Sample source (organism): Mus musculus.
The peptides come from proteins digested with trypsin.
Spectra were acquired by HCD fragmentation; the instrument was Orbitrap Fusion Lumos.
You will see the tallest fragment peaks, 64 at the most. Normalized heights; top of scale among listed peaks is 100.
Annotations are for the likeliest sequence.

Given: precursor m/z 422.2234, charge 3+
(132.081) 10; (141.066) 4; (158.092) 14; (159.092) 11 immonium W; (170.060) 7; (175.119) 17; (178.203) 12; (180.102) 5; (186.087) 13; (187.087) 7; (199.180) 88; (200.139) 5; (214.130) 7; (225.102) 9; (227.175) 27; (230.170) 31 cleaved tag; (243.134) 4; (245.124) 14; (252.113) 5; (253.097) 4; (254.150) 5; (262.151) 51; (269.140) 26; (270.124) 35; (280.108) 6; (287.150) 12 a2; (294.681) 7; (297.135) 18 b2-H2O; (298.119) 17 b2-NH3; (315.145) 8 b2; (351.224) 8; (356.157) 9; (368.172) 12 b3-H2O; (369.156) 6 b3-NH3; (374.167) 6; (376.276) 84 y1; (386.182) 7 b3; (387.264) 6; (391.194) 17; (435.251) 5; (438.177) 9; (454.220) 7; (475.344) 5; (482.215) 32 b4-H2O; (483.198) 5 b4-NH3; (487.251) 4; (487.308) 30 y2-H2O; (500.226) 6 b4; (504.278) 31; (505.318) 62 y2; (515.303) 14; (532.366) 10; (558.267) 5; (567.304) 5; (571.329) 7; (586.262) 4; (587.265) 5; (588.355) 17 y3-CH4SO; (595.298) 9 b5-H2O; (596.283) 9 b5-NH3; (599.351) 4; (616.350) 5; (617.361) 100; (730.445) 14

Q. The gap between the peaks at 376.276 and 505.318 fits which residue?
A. Gap: 129.042 | Match: glutamate (E) | Residue mass: 129.043

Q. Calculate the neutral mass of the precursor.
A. 1263.648 Da, i.e. (m/z − 1.00728) × 3.

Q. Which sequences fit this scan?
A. QWANLM[+15.9949]EK[+229.1629]
ID confidence: 0.99

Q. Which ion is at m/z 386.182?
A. Ion: b3. m/z: 386.182. Corresponds to the first 3 residues (QWA), charge 1+.

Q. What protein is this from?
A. Apolipoprotein E (Apoe, P08226), residues 285 to 292.

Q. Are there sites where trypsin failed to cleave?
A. It has none.

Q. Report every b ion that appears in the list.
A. b2, b3 and b4.